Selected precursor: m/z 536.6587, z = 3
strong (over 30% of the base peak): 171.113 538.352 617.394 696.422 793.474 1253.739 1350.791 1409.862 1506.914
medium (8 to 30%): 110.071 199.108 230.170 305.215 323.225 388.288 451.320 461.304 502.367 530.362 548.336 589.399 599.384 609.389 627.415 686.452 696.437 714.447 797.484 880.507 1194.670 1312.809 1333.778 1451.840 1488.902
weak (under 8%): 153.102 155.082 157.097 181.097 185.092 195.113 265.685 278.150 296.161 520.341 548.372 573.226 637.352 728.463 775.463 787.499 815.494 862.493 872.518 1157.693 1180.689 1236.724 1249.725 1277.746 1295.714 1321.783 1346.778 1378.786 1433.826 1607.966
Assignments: 451.320 is y1 +K(+304.21); 538.352 is y2 +S; 609.389 is y3 +A; 696.422 is y4 +S; 793.474 is y5 +P; 880.507 is y6 +S; 1312.809 is y7 +K(+304.21); 1409.862 is y8 +P; 1506.914 is y9 +P; 199.108 is b2 +TP; 296.161 is b3 +P; 728.463 is b4 +K(+304.21); 815.494 is b5 +S; 520.341 is y2-H2O; 775.463 is y5-H2O; 862.493 is y6-H2O; 1488.902 is y9-H2O; 181.097 is b2-H2O; 278.150 is b3-H2O; 797.484 is b5-H2O; 171.113 is a2; 787.499 is a5; 1607.966 is precursor; 157.097 is internal-SP-CO; 185.092 is internal-SP; 195.113 is internal-PP; 502.367 is internal-PK(+304.21)-CO; 530.362 is internal-PK(+304.21); 599.384 is internal-PK(+304.21)S-H2O; 617.394 is internal-PK(+304.21)S; 627.415 is internal-PPK(+304.21); 714.447 is internal-PPK(+304.21)S; 872.518 is internal-PK(+304.21)SPSA; 305.215 is intact tag
Best match: TPPK(+304.21)SPSASK(+304.21) - confident
PTMs: a TMTpro tag on K4 and a TMTpro tag on K10 | Precursor error: +0.2 ppm | Bond coverage: 9 of 9 | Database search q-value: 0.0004 | Neutral mass: 1606.954 Da | Order not shown by the fragments: none

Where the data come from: Sample organism: Rattus norvegicus. Conditions of this sample: material: hippocampus; time: young adult (8 weeks old at start); tmt mix: ethanol gavage and water gavage rats; fraction: 4. Digestion protease: trypsin. The instrument in this experiment was Q Exactive HF.